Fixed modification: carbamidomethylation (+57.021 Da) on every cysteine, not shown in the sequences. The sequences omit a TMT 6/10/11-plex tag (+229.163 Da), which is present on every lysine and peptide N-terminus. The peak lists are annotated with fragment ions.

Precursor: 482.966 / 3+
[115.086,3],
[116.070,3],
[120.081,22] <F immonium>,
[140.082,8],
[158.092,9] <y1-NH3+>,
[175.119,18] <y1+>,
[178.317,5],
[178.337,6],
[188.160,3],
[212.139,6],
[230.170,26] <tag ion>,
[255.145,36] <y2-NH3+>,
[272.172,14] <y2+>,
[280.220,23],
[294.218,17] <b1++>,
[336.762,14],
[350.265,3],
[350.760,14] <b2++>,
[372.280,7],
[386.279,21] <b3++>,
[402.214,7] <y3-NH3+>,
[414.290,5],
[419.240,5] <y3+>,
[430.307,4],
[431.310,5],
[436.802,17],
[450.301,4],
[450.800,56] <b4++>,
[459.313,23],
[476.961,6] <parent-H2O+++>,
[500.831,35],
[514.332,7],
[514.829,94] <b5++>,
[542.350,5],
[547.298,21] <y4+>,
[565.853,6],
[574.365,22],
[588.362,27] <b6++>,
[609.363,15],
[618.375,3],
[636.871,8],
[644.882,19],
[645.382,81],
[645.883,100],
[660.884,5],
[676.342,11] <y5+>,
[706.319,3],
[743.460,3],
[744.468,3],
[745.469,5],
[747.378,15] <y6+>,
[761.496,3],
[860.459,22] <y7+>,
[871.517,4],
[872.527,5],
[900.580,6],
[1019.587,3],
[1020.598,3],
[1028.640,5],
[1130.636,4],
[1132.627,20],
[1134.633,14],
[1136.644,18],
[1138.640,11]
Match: KLAEQFPR, firm, 99%
Formula: C61[13C]8H113N15[15N]2O16 | Protein match: Transcription factor BTF3 homolog 4 (BTF3L4, Q96K17) | Position in protein: 115-122 | Taxon: Homo sapiens | Observed mass: 1445.876 Da | Order not shown by the fragments: none

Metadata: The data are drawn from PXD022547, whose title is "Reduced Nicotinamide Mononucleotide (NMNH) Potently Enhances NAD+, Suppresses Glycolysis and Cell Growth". The specimen is from Homo sapiens. The sample: material: cultured cells. The enzyme used for digestion was trypsin. Instrument and fragmentation method: Orbitrap Fusion Lumos, HCD.